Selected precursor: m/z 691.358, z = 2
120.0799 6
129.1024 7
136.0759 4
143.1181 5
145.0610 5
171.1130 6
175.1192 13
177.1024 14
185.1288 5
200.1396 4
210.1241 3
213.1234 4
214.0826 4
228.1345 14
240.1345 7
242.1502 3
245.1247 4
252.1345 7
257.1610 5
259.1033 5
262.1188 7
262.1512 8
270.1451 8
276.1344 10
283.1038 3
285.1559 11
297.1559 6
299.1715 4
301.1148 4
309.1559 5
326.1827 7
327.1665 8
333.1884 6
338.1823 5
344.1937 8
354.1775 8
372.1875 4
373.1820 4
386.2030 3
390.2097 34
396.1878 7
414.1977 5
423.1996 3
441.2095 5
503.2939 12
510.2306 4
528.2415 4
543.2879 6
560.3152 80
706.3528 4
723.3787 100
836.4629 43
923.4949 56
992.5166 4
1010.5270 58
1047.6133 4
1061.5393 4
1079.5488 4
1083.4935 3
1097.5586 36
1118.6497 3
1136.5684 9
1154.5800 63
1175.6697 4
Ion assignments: y1 = 175.1192, y2 = 262.1512, y3 = 333.1884, y4 = 390.2097, y5 = 503.2939, y6 = 560.3152, y7 = 723.3787, y8 = 836.4629, y9 = 923.4949, y10 = 1010.5270, y11 = 1097.5586, y12 = 1154.5800, b3 = 228.1345, b4 = 285.1559, b5 = 372.1875, y2-NH3 = 245.1247, y4-NH3 = 373.1820, y6-NH3 = 543.2879, y7-NH3 = 706.3528, y11-H2O = 1079.5488, y12-H2O = 1136.5684, b3-H2O = 210.1241, b5-H2O = 354.1775, b6-H2O = 441.2095, b7-H2O = 528.2415, a3 = 200.1396, a4 = 257.1610, a5 = 344.1937, int(GL-CO) = 143.1181, int(GS) = 145.0610, int(GL) = 171.1130, int(LGA) = 242.1502, int(GLGA) = 299.1715, imm. Y = 136.0759
Call: GGLGSSSLYGLGASR
ID confidence: secure
Modifications: none
Explained intensity: 79%
Precursor neutral mass: 1380.701 Da

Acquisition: The material is from Homo sapiens. Sample details: clinical group: histologically normal; time: fetal; material: placenta; extract: basic reversed-phase peptide fractionation; method: basic reversed-phase fractionation, LTQ Orbitrap Elite; fraction: 21. How were the ions fragmented? By HCD.